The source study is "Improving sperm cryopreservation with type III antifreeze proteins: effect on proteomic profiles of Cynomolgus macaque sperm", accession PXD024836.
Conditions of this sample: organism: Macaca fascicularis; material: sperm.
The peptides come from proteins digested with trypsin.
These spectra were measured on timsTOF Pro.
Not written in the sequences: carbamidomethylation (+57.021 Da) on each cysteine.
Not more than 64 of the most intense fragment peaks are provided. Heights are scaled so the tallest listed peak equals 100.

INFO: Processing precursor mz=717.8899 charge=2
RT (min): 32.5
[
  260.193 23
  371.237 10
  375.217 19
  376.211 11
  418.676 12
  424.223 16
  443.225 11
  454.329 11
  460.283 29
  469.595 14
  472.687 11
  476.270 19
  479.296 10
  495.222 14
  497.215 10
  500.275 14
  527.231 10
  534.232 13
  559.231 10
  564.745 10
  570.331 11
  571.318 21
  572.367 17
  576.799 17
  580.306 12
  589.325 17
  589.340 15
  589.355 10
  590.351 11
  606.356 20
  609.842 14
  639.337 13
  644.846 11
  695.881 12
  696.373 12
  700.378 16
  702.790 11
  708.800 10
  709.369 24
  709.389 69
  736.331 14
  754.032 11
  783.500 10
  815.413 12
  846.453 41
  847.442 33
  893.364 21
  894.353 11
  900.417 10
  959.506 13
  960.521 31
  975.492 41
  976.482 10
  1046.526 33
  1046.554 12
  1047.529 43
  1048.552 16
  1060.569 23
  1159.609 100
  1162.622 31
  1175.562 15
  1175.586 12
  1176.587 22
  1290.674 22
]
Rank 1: KFLAEQEITDLK (prob. 0.99)
Modifications: none | Error: -7.9 ppm | Neutral mass: 1433.765 Da
Fragment ions:
[
  260.193 23 "y2"
  371.237 10 "b3-18"
  375.217 19 "y3"
  376.211 11 "unassigned"
  418.676 12 "unassigned"
  424.223 16 "unassigned"
  443.225 11 "unassigned"
  454.329 11 "unassigned"
  460.283 29 "b4"
  469.595 14 "unassigned"
  472.687 11 "unassigned"
  476.270 19 "y4"
  479.296 10 "unassigned"
  495.222 14 "unassigned"
  497.215 10 "unassigned"
  500.275 14 "unassigned"
  527.231 10 "unassigned"
  534.232 13 "unassigned"
  559.231 10 "unassigned"
  564.745 10 "unassigned"
  570.331 11 "unassigned"
  571.318 21 "b5-18"
  572.367 17 "unassigned"
  576.799 17 "unassigned"
  580.306 12 "y10^2"
  589.325 17 "unassigned"
  589.340 15 "b5"
  589.355 10 "y5"
  590.351 11 "unassigned"
  606.356 20 "unassigned"
  609.842 14 "unassigned"
  639.337 13 "unassigned"
  644.846 11 "b11^2"
  695.881 12 "unassigned"
  696.373 12 "unassigned"
  700.378 16 "b6-17"
  702.790 11 "unassigned"
  708.800 10 "unassigned"
  709.369 24 "unassigned"
  709.389 69 "precursor-17^2"
  736.331 14 "unassigned"
  754.032 11 "unassigned"
  783.500 10 "unassigned"
  815.413 12 "unassigned"
  846.453 41 "y7"
  847.442 33 "unassigned"
  893.364 21 "unassigned"
  894.353 11 "unassigned"
  900.417 10 "unassigned"
  959.506 13 "b8"
  960.521 31 "unassigned"
  975.492 41 "y8"
  976.482 10 "unassigned"
  1046.526 33 "y9"
  1046.554 12 "unassigned"
  1047.529 43 "y9+i"
  1048.552 16 "unassigned"
  1060.569 23 "b9"
  1159.609 100 "y10"
  1162.622 31 "unassigned"
  1175.562 15 "unassigned"
  1175.586 12 "b10"
  1176.587 22 "unassigned"
  1290.674 22 "unassigned"
]